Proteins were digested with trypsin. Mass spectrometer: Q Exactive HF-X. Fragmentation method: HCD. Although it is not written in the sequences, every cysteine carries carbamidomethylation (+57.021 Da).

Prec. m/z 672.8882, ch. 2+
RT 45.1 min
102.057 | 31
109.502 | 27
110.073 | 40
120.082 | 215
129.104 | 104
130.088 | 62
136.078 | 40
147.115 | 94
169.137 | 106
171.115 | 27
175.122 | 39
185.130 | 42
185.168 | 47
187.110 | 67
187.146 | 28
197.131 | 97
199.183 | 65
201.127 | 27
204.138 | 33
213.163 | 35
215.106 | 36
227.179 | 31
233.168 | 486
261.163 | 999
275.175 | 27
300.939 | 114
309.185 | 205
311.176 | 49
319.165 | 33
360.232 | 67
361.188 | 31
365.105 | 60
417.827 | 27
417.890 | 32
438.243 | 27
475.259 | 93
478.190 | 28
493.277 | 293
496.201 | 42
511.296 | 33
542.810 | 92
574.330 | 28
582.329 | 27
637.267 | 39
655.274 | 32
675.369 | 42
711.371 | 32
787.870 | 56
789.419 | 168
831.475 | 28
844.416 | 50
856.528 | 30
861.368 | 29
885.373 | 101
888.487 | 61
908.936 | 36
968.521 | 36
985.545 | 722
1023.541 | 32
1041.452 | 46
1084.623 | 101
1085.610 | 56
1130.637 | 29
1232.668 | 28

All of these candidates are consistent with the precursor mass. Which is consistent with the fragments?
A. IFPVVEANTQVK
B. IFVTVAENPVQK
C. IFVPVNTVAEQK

Option: C; peptide: IFVPVNTVAEQK. Matches (b and y ions) = 5 for A, 7 for B and 12 for C.

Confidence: secure
Fragment matches:
147.12 → y(1)
275.18 → y(2)
475.26 → y(4)
574.33 → y(5)
675.37 → y(6)
789.42 → y(7)
888.49 → y(8)
985.55 → y(9)
493.28 → y(9)^2+
1084.62 → y(10)
542.81 → y(10)^2+
261.16 → b(2)
360.23 → b(3)
129.10 → y(1)-H2O
130.09 → y(1)-NH3
968.52 → y(9)-NH3
233.17 → a(2)
169.14 → int. VP-CO
171.12 → int. VA
197.13 → int. VP
201.13 → int. TV
311.18 → int. PVN
511.30 → int. PVNTV
582.33 → int. PVNTVA
102.06 → Imm-E
120.08 → Imm-F